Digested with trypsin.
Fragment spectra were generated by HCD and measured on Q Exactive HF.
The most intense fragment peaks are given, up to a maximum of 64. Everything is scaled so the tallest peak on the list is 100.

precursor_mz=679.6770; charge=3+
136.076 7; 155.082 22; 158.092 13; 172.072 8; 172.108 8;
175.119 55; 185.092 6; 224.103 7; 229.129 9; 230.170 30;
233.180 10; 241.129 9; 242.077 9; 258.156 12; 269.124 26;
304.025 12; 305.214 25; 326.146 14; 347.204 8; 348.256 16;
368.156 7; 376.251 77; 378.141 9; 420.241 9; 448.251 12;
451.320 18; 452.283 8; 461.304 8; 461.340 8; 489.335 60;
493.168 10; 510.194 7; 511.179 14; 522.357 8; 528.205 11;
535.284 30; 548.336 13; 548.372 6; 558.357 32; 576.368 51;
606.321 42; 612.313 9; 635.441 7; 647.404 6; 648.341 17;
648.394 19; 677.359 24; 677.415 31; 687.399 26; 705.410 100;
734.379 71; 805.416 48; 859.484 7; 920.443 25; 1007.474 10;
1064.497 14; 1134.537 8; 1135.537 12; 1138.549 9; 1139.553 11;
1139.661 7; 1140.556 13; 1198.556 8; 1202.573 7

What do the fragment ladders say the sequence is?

The precursor is at m/z 679.6770, its charge is 3+, and its neutral mass is 2036.009 Da.

y ladder (C-terminus first), start = water + proton (19.018):
y1 175.119: +156.101 = R
y3 347.204: +172.085 = tentatively A + T, order unknown
y4 448.251: +101.047 = T
y5 535.284: +87.033 = S
y6 606.321: +71.037 = A
y7 677.359: +71.038 = A
y8 734.379: +57.020 = G
y9 805.416: +71.037 = A
y10 920.443: +115.027 = D
y11 1007.474: +87.031 = S
y12 1064.497: +57.023 = G
From the final y ion to the full peptide (MH+): 972.52 = a gap of unknown composition

In the b series, reading runs from the N-terminus and begins at a proton (1.007):
b1 376.251: +375.244 = A with the terminal +304.21
b2 489.335: +113.084 = L/I
b3 576.368: +87.033 = S
b4 705.410: +129.042 = E
b6 859.484: +154.074 = tentatively G + P, order unknown

Across the two ladders, b 859.484 to the complement of y 1064.497: 114.04 = N

What the steps support is [+304.2071]-ALSE[gap 154.074]NGSDAGAAST[gap 172.085]R; they leave the rest open. Mass does not tell L from I, so L stands for either.

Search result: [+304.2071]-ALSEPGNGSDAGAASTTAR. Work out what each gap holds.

PG accounts for the 154.074 gap (calc. 154.074).
TA accounts for the 172.085 gap (calc. 172.085).
Whole peptide: calculated 2036.010 Da, measured 2036.009.

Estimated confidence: 0.99
What each peak is:
155.082,int. PG
158.092,y1-NH3
172.072,int. GN
175.119,y1
229.129,y2-NH3
269.124,int. PGN
305.214,cleaved tag
326.146,int. PGNG
347.204,y3
348.256,a1
376.251,b1
448.251,y4
461.340,a2
489.335,b2
528.205,int. PGNGSD
535.284,y5
548.372,a3
558.357,b3-H2O
576.368,b3
606.321,y6
677.359,y7
677.415,a4
687.399,b4-H2O
705.410,b4
734.379,y8
805.416,y9
859.484,b6
920.443,y10
1007.474,y11
1064.497,y12